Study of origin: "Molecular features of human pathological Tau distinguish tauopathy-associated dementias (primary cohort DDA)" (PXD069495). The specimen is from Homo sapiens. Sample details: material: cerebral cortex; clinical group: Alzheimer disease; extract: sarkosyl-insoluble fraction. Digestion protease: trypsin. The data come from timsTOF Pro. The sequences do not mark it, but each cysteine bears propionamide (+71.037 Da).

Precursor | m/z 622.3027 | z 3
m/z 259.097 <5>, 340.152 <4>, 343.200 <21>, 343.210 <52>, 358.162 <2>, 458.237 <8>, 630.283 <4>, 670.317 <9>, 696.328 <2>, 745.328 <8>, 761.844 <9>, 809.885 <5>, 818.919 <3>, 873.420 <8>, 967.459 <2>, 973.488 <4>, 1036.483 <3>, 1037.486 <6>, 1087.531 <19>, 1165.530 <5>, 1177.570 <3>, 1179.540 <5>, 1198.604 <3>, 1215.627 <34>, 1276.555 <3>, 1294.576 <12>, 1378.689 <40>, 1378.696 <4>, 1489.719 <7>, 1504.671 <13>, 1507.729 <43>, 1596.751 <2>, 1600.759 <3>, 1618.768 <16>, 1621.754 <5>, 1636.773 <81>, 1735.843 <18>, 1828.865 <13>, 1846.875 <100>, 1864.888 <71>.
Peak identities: y3+ +PAR 343.21 | y4+ +D 458.24 | y6+ +PD 670.32 | y8+ +FR 973.49 | y9+ +N 1087.53 | y10+ +K 1215.63 | y11+ +Y 1378.69 | y12+ +E 1507.73 | y13+ +E 1636.77 | y14+ +V 1735.84 | b3+ +EVE 358.16 | b12++ 761.84 | y10-NH3+ 1198.60 | y12-H2O+ 1489.72 | y13-H2O+ 1618.77 | y13-H2O++ 809.89 | b3-H2O+ 340.15 | b9-H2O+ 1177.57 | b12-H2O+ 1504.67 | precursor+ 1864.89
Interpretation: EVEEYKNFRPDDPAR, probability 0.99
Chemical formula: C81H121N23O28; Calculated monoisotopic mass: 1863.8751 Da; Precursor error: +6.0 ppm; Intensity explained: 67%; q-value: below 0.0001; Protein: Dynamin-1 (DNM1, Q05193); Organism: Homo sapiens; Precursor neutral mass: 1863.886 Da; Order not fixed by the main ion series: F8-R9, P10-D11, P13-R15